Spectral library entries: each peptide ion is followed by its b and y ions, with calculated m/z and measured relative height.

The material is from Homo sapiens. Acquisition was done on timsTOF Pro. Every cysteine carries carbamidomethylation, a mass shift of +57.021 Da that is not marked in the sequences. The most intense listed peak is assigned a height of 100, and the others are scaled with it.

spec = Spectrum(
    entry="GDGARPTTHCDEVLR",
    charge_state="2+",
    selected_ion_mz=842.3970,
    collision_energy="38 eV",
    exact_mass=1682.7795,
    ions=[(288.203, 35, "y2"), (516.314, 38, "y4"), (631.341, 14, "y5"), (756.363, 100, "b8"), (791.372, 35, "y6"), (928.431, 30, "y7"), (1168.480, 72, "b11"), (1227.579, 18, "y10")]
)

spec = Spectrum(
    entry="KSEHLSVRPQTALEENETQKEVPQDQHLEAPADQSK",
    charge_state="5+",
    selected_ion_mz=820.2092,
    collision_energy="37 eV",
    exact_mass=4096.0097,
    ions=[(345.177, 61, "b3"), (477.230, 53, "y4"), (482.236, 11, "b4"), (548.267, 83, "y5"), (548.275, 65, "y10(2+)"), (595.320, 22, "b5"), (612.304, 100, "y11(2+)"), (645.320, 53, "y6"), (667.862, 45, "b12(2+)"), (669.818, 27, "y12(2+)"), (716.357, 48, "y7"), (724.404, 52, "b13(2+)"), (782.374, 27, "y14(2+)"), (788.926, 48, "b14(2+)"), (831.908, 48, "y15(2+)"), (845.400, 63, "y8"), (853.447, 80, "b15(2+)"), (896.429, 83, "y16(2+)"), (910.469, 52, "b16(2+)"), (958.484, 11, "y9"), (960.477, 93, "y17(2+)"), (974.990, 47, "b17(2+)"), (1025.514, 79, "b18(2+)"), (1075.030, 54, "y19(2+)"), (1089.543, 38, "b19(2+)")]
)

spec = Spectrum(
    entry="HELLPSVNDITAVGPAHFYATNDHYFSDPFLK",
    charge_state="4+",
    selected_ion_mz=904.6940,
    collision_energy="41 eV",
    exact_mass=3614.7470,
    ions=[(260.197, 26, "y2"), (267.109, 35, "b2"), (380.193, 76, "b3"), (388.719, 45, "b7(2+)"), (407.265, 19, "y3"), (445.740, 32, "b8(2+)"), (493.277, 100, "b4"), (503.254, 65, "b9(2+)"), (504.318, 93, "y4"), (559.796, 57, "b10(2+)"), (577.287, 27, "y9(2+)"), (590.330, 8, "b5"), (610.320, 47, "b11(2+)"), (619.345, 30, "y5"), (645.838, 38, "b12(2+)"), (677.362, 57, "b6"), (695.372, 31, "b13(2+)"), (706.377, 20, "y6"), (723.883, 24, "b14(2+)"), (742.346, 33, "y12(2+)"), (776.430, 17, "b7"), (853.445, 49, "y7"), (859.396, 22, "y14(2+)"), (876.457, 20, "b17(2+)"), (890.473, 7, "b8"), (932.931, 17, "y15(2+)"), (949.992, 38, "b18(2+)"), (1001.460, 30, "y16(2+)"), (1005.500, 15, "b9"), (1085.505, 39, "y18(2+)"), (1114.016, 26, "y19(2+)"), (1117.566, 29, "b21(2+)"), (1118.584, 17, "b10"), (1163.550, 32, "y20(2+)"), (1174.587, 35, "b22(2+)"), (1199.069, 62, "y21(2+)"), (1219.632, 21, "b11"), (1249.592, 46, "y22(2+)"), (1268.595, 30, "y10"), (1290.669, 7, "b12"), (1389.737, 15, "b13"), (1420.669, 30, "y25(2+)"), (1562.246, 15, "y28(2+)")]
)